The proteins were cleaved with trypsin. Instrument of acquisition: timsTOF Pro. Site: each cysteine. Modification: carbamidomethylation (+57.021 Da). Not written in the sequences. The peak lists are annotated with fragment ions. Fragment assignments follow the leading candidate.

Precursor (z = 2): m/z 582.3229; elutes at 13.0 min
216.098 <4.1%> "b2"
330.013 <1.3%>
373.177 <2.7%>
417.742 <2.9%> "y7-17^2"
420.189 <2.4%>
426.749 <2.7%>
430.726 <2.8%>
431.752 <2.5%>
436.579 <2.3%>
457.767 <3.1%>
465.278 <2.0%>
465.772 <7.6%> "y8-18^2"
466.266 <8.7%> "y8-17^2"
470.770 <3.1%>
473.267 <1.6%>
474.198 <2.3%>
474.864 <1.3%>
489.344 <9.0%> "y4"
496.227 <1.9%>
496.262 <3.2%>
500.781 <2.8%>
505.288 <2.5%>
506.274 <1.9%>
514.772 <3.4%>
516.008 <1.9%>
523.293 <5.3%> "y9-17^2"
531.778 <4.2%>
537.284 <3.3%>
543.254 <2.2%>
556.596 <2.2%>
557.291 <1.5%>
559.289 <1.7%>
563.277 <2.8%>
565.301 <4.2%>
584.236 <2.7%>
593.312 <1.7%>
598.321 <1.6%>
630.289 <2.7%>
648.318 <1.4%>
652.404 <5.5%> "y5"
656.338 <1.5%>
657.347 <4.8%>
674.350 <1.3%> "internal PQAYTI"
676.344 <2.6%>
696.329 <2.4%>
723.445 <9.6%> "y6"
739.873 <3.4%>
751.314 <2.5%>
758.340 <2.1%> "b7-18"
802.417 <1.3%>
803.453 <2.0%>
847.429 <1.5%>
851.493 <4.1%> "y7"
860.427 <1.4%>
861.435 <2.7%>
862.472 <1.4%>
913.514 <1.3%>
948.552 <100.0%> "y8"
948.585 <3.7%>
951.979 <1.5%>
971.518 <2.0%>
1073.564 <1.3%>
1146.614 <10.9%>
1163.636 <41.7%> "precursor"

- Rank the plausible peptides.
  - TNPQAYTIKK, very high

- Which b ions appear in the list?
  b2.

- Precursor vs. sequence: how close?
  m/z (calc) = 582.3246; error = -2.9 ppm.

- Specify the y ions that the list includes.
  y4, y5, y6, y7 and y8.